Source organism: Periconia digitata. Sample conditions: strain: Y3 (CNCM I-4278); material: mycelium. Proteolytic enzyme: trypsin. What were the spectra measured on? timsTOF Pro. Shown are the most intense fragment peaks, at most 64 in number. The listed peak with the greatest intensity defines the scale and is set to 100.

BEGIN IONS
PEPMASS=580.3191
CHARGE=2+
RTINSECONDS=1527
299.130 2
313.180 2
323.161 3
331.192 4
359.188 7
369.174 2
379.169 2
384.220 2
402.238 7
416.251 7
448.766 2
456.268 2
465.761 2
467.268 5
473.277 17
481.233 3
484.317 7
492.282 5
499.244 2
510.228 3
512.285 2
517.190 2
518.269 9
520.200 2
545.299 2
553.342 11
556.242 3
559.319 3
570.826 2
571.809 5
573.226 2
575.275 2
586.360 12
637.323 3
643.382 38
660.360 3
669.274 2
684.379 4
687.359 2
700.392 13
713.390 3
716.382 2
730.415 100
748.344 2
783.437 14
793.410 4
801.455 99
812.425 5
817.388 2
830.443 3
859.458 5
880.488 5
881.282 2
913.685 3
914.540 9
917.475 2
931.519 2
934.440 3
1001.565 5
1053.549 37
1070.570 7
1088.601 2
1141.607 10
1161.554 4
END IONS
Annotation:
416.251 y4
473.277 y5
586.360 y6
643.382 y7
730.415 y8
801.455 y9
914.540 y10
1001.565 y11
1088.601 y12
359.188 b4
687.359 b8
713.390 y8-NH3
783.437 y9-H2O
448.766 y10-H2O²⁺
492.282 y11-H2O²⁺
1070.570 y12-H2O
499.244 b6-H2O
331.192 a4
571.809 prec-NH3²⁺
Proposed peptide: ASSLASGLGGLAR
Est. probability: 99%
Mods: none | Theoretical neutral mass: 1158.6357 Da | Mass error: -10.4 ppm | Explained intensity: 63% | Bond coverage: 9 of 12 | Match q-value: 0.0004 | Species: Periconia digitata | Specificity: one end was not made by the enzyme | Order taken from the database: G10-R13